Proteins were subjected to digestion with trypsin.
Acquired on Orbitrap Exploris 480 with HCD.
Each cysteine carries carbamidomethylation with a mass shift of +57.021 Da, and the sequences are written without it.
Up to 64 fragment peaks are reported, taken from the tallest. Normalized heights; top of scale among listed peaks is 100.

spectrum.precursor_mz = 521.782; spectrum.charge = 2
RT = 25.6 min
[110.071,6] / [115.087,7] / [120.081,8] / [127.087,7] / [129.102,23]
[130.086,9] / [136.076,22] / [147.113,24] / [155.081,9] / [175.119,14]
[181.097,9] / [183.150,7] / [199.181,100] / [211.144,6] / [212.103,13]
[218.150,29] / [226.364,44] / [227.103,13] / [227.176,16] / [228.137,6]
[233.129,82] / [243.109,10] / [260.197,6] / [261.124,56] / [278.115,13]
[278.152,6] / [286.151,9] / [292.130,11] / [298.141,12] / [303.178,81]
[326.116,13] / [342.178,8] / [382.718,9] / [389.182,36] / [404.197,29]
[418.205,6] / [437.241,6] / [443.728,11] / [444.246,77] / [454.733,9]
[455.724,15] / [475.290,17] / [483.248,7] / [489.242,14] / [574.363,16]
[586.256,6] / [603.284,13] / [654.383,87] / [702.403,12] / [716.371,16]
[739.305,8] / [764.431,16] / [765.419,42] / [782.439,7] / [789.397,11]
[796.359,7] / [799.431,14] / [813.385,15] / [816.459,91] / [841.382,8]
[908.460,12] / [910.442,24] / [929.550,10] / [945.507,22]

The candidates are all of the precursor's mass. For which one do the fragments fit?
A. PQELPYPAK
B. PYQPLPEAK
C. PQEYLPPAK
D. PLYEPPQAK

Candidate B. Looking at matched b and y ions, we get 3 for A, 8 for B, 3 for C and 4 for D.

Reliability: 99%
Peak identities: {"y(6)": 654.383, "a(2)": 233.129, "y(4)": 444.246, "b(2)": 261.124, "y(7)-NH3": 765.419, "b(3)": 389.182, "y(2)": 218.150, "y(1)": 147.113, "y(1)-H2O": 129.102, "y(8)": 945.507, "Y immonium": 136.076, "y(7)-H2O": 764.431, "internal PEA": 298.141, "y(7)-H2O++": 382.718, "y(1)-NH3": 130.086, "y(7)": 782.439, "internal PLPE": 437.241}